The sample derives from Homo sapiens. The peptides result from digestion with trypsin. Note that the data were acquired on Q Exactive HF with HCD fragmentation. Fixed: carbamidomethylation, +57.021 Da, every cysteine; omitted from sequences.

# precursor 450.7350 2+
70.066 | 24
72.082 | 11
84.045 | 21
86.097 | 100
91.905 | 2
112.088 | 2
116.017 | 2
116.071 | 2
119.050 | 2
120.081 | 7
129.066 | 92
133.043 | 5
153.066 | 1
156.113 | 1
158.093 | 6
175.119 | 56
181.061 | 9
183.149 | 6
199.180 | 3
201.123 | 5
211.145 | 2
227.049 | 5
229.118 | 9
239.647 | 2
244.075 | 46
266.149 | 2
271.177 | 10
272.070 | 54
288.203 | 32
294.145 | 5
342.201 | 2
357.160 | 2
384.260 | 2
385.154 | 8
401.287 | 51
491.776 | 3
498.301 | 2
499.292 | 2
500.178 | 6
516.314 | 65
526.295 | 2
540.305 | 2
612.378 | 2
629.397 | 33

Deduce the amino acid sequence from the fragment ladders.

The precursor ion at m/z 450.7350 carries charge 2+, so its neutral mass is 899.455 Da.

With water plus a proton (19.018) as the starting point, the y ladder from the C-terminus reads:
y1 175.119: +156.101 = R
y2 288.203: +113.084 = L/I
y3 401.287: +113.084 = L/I
y4 516.314: +115.027 = D
y5 629.397: +113.083 = L/I
MH+ - last y ion: 271.07 = an open gap

b series | from N-terminus | start H+ (1.007):
b ion 272.070: +271.063 = an open gap
b ion 385.154: +113.084 = L/I
b ion 500.178: +115.024 = D
Last b ion to MH+ minus water: 382.27 = an open gap

So far the sequence reads {271.063}LDLLR, with masses in place of the unread parts. L stands for leucine or isoleucine, which have the same mass.

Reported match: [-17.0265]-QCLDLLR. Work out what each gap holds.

- [-17.0265]-QC[+57.0215]: calculated 271.063, observed 271.063
Its calculated mass is 899.453 Da, and the precursor gives 899.455.

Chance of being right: 0.99
Fragment assignments:
a(1) 84.045
imm(L/I) 86.097
imm(R-NH3) 112.088
imm(C(cam)) 133.043
y(1)-NH3 158.093
y(1) 175.119
int(LD-CO) 201.123
int(LD) 229.118
a(2) 244.075
y(2)-NH3 271.177
b(2) 272.070
y(2) 288.203
int(LDL) 342.201
a(3) 357.160
y(3)-NH3 384.260
b(3) 385.154
y(3) 401.287
y(4)-H2O 498.301
y(4)-NH3 499.292
b(4) 500.178
y(4) 516.314
y(5) 629.397